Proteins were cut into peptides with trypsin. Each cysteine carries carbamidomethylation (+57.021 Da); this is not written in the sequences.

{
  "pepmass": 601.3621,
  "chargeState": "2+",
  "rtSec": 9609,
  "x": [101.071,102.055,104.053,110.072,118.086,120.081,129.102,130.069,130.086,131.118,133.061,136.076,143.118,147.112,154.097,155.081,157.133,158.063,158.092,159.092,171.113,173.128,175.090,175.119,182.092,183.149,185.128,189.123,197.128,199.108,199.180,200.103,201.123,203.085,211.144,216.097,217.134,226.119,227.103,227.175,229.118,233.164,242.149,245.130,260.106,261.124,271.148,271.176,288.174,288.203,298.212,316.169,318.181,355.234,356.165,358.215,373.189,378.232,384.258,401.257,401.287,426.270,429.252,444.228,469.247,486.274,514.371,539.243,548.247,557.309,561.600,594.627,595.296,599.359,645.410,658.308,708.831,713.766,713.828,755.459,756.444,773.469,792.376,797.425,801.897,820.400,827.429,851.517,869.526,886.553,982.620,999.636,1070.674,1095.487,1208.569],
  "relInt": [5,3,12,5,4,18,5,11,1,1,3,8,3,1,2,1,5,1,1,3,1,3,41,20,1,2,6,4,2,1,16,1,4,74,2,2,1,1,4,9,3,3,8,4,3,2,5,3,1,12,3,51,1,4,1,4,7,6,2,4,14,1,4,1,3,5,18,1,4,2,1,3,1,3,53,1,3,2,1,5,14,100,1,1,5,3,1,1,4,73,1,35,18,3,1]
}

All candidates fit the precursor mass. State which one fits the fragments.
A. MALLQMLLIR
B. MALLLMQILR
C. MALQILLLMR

MALLQMLLIR, option A. b and y ions matched in the spectrum: 13 for A, 10 for B and 9 for C.

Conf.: very strong, 99%
Explained peaks: 101.071 = imm Q | 104.053 = imm M | 157.133 = internal AL-CO | 158.092 = y1-NH3 | 175.090 = a2 | 175.119 = y1 | 185.128 = internal AL | 199.180 = internal LL-CO | 203.085 = b2 | 227.175 = internal LL | 242.149 = internal LQ | 245.130 = internal ML | 260.106 = internal QM | 271.176 = y2-NH3 | 288.174 = a3 | 288.203 = y2 | 298.212 = internal ALL | 316.169 = b3 | 355.234 = internal LLQ | 358.215 = internal MLL | 373.189 = internal LQM | 384.258 = y3-NH3 | 401.257 = a4 | 401.287 = y3 | 426.270 = internal ALLQ | 429.252 = b4 | 486.274 = internal LLQM | 514.371 = y4 | 557.309 = b5 | 645.410 = y5 | 756.444 = y6-NH3 | 773.469 = y6 | 869.526 = y7-NH3 | 886.553 = y7 | 999.636 = y8 | 1070.674 = y9